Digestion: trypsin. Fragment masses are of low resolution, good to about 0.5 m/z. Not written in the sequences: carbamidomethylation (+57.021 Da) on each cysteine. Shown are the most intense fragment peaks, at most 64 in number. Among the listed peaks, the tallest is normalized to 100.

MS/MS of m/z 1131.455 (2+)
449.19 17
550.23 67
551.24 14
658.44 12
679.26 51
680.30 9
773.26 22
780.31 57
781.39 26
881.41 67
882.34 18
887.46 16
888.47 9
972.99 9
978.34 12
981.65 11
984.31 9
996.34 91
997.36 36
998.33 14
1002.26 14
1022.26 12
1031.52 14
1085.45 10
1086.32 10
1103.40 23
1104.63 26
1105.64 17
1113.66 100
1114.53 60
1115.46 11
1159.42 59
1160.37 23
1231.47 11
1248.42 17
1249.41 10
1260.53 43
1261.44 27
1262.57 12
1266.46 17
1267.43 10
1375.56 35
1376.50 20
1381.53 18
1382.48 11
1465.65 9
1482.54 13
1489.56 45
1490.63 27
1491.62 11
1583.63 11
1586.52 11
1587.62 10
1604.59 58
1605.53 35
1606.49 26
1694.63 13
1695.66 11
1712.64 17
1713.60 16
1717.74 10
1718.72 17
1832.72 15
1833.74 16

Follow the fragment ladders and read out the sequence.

Given a precursor m/z of 1131.455 and a charge of 2+, the neutral mass equals 2260.895 Da.

y series, read from the C-terminus, starting from water plus a proton (19.018):
y 449.19: +430.17 = a gap, left open
y 550.23: +101.04 = T
y 679.26: +129.03 = E
y 780.31: +101.05 = T
y 881.41: +101.10 = T
y 996.34: +114.93 = D
y 1159.42: +163.08 = Y
y 1260.53: +101.11 = T
y 1375.56: +115.03 = D
y 1489.56: +114.00 = N
y 1604.59: +115.03 = D
y 1717.74: +113.15 = L/I
y 1832.72: +114.98 = D
Last y ion to MH+: 429.18 = a gap, left open

b series, reading in from the N-terminus, initial value a proton (1.007):
b 773.26: +772.25 = a gap, left open
b 887.46: +114.20 = N
b 1002.26: +114.80 = D
b 1103.40: +101.14 = T
b 1266.46: +163.06 = Y
b 1381.53: +115.07 = D
b 1482.54: +101.01 = T
b 1583.63: +101.09 = T
b 1712.64: +129.01 = E

Reading, N- to C-terminus: [429.18 Da]DLDNDTYDTTET[430.17 Da] (unresolved stretches are given as masses). Any L could be I.

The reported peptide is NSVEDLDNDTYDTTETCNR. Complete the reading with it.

NSVE weighs 429.186, for the gap of 429.18.
C(+57.02)NR weighs 430.175, for the gap of 430.17.
Total: 2260.903 Da calculated, 2260.895 Da from the precursor.

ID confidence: firm
Explained peaks:
mz,ion
449.19,y3
550.23,y4
551.24,y4 isotope
679.26,y5
680.30,y5 isotope
773.26,b7
780.31,y6
781.39,y6 isotope
881.41,y7
882.34,y7 isotope
887.46,b8
888.47,b8 isotope
978.34,y8-18
981.65,y16^2
984.31,b9-18
996.34,y8
997.36,y8 isotope
1002.26,b9
1085.45,b10-18
1103.40,b10
1159.42,y9
1160.37,y9 isotope
1248.42,b11-18
1249.41,b11-18 isotope
1260.53,y10
1261.44,y10 isotope
1266.46,b11
1267.43,b11 isotope
1375.56,y11
1376.50,y11 isotope
1381.53,b12
1382.48,b12 isotope
1482.54,b13
1489.56,y12
1490.63,y12 isotope
1583.63,b14
1604.59,y13
1605.53,y13 isotope
1694.63,b15-18
1712.64,b15
1713.60,b15 isotope
1717.74,y14
1832.72,y15
1833.74,y15 isotope